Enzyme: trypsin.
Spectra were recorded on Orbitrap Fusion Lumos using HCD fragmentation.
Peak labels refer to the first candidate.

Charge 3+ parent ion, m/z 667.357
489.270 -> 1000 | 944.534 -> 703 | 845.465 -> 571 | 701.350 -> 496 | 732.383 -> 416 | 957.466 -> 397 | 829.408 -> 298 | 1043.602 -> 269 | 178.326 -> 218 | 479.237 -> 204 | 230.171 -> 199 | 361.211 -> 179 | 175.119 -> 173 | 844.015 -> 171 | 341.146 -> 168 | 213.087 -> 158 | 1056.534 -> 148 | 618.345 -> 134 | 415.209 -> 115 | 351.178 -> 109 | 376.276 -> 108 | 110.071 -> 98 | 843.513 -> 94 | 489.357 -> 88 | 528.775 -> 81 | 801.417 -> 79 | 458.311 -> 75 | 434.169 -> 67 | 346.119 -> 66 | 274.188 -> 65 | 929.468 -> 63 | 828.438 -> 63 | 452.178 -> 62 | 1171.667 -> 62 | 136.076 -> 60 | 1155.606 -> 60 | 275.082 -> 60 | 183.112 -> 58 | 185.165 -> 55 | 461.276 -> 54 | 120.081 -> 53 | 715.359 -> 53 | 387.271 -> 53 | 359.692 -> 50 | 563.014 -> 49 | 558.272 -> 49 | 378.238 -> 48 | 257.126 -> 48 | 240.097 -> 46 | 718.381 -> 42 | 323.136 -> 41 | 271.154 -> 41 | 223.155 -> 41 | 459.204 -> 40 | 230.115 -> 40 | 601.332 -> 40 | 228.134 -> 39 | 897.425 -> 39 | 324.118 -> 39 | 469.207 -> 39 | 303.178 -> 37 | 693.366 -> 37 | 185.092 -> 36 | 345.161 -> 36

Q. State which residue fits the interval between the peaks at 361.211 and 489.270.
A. The gap equals 128.059 and corresponds to glutamine (Q), which has a residue mass of 128.059.

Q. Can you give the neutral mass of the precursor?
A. First m/z − 1.00728, then × 3: 1999.049 Da.

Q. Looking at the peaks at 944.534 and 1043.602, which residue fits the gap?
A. The match is valine (V): gap 99.068, residue mass 99.068.

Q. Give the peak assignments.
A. 175.119 [y1]; 185.092 [PD-CO internal]; 213.087 [PD internal]; 228.134 [QV internal]; 230.171 [cleaved tag]; 257.126 [QQ internal]; 274.188 [y2]; 275.082 [NC[+57.0215] internal]; 341.146 [QPD internal]; 345.161 [C[+57.0215]AI internal]; 346.119 [NC[+57.0215]A internal]; 361.211 [b1]; 387.271 [y3]; 458.311 [y4]; 459.204 [INC[+57.0215]A internal]; 461.276 [a2]; 469.207 [QPDQ internal]; 489.270 [b2]; 618.345 [y5]; 701.350 [b4]; 715.359 [y6-NH3]; 732.383 [y6]; 801.417 [a5]; 828.438 [y7-NH3]; 829.408 [b5]; 845.465 [y7]; 929.468 [a6]; 944.534 [y8]; 957.466 [b6]; 1043.602 [y9]; 1056.534 [b7]; 1155.606 [b8]; 1171.667 [y10]

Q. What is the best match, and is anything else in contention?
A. [+229.1629]-MQPDQQVVINC[+57.0215]AIVR [very high, 99%]

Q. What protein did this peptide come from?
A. Vasodilator-stimulated phosphoprotein (VASP, P50552), residues 54 to 68.

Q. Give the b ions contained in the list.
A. b1, b2, b4, b5, b6, b7 and b8.

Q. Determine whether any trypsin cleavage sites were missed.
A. No missed sites.

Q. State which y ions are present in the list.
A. y1, y2, y3, y4, y5, y6, y7, y8, y9 and y10.